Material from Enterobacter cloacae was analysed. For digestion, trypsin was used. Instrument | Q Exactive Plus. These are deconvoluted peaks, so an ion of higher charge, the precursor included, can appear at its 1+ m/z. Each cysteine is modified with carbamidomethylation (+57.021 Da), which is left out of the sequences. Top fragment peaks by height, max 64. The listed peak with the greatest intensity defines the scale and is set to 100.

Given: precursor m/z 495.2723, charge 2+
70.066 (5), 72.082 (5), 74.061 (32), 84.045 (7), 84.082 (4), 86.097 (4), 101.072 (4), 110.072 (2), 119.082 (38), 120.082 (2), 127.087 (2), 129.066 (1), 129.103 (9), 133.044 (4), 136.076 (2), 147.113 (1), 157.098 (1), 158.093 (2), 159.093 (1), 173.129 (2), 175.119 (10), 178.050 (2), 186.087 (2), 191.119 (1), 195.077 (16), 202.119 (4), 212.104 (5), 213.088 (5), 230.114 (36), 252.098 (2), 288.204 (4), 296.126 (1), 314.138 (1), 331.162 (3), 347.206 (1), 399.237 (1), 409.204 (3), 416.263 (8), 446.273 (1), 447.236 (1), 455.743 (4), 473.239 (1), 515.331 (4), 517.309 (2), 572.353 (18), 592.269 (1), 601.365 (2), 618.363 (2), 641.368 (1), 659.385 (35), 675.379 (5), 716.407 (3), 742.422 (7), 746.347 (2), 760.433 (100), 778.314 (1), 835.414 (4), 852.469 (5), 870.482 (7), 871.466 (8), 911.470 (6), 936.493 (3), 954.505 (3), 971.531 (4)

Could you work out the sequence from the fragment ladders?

The precursor's neutral mass is 988.530 Da, given m/z 495.2723 and charge 2+.

y ions in order from the C-terminus, measured from water plus a proton (19.018):
y1 175.119: +156.101 = R
y2 288.204: +113.085 = L/I
y3 416.263: +128.059 = Q
y4 515.331: +99.068 = V
y5 572.353: +57.022 = G
y6 659.385: +87.032 = S
y7 760.433: +101.048 = T
From: last y ion; to: whole peptide (MH+); difference: 229.10 = a gap that may be Q + T (this step gives no order)

b ions: N-terminus first, starting mass one proton (1.007):
b2 230.114: +229.107 = a gap that may be Q + T (this step gives no order)
b3 331.162: +101.048 = T

Combined: [gap 229.107]TSGVQLR. These steps give only the mass of each gap. Any L could be I.

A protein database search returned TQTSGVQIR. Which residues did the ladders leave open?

TQ accounts for the 229.107 gap (calc. 229.106).
Whole peptide: calculated 988.530 Da, measured 988.530.

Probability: 99%
Peak annotations:
| m/z | ion |
|---|---|
| 72.082 | imm. V |
| 74.061 | a1 |
| 84.045 | imm. Q-NH3 |
| 86.097 | imm. L/I |
| 101.072 | imm. Q |
| 129.103 | int GV-CO |
| 157.098 | int GV |
| 158.093 | y1-NH3 |
| 175.119 | y1 |
| 202.119 | a2 |
| 212.104 | b2-H2O |
| 213.088 | b2-NH3 |
| 230.114 | b2 |
| 288.204 | y2 |
| 314.138 | b3-NH3 |
| 331.162 | b3 |
| 399.237 | y3-NH3 |
| 416.263 | y3 |
| 515.331 | y4 |
| 572.353 | y5 |
| 641.368 | y6-H2O |
| 659.385 | y6 |
| 742.422 | y7-H2O |
| 760.433 | y7 |
| 870.482 | y8-H2O |
| 871.466 | y8-NH3 |